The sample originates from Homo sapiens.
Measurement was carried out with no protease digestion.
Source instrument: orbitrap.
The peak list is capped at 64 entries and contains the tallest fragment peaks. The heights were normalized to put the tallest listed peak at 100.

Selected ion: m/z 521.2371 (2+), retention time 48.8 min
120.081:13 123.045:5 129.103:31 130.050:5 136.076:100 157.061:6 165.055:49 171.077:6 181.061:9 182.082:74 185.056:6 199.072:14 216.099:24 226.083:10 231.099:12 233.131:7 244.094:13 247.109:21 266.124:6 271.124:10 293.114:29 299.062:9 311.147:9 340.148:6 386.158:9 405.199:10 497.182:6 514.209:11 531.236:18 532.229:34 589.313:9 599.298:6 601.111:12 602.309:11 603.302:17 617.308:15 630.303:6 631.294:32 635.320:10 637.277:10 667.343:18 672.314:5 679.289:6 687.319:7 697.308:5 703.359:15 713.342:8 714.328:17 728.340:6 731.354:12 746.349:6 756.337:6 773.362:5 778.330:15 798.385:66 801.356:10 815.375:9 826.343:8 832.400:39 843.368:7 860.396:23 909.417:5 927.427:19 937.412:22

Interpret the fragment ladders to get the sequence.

The 2+ precursor ion, m/z 521.2371, has neutral mass 1040.460 Da.

We read the y series from the C-terminus, starting from water plus a proton (19.018):
y1 182.082: +163.064 = Y
y 667.343: +485.261 = an unresolved gap
y 798.385: +131.042 = M
y 927.427: +129.042 = E
From the end of the y ladder to the whole peptide (MH+): 114.04 = N

b series (read from the N-terminus; start 1.007, a proton):
b2 244.094: +243.087 = tentatively D + Q, or E + N, or G + W, order unknown
b4 531.236: +287.142 = tentatively M + R, or T + W, order unknown
b5 630.303: +99.067 = V
b6 731.354: +101.051 = T
b7 860.396: +129.042 = E
Final b -> MH+ less water: 163.06 = Y

b 531.236 plus y 667.343 differs from the neutral mass plus two protons by 156.10 = R

With a calculated mass of 1040.460 Da, NEMRVTEY is the matched peptide.

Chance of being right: 0.99
Peak assignments:
mz,ion
136.076,immonium Y
182.082,y1
216.099,a2
226.083,b2-18
231.099,internal TE
244.094,b2
266.124,b4(2+)
293.114,y2-18
514.209,b4-17
531.236,b4
602.309,a5
630.303,b5
667.343,y5
703.359,a6
713.342,b6-18
714.328,b6-17
731.354,b6
798.385,y6
832.400,a7
843.368,b7-17
860.396,b7
909.417,y7-18
927.427,y7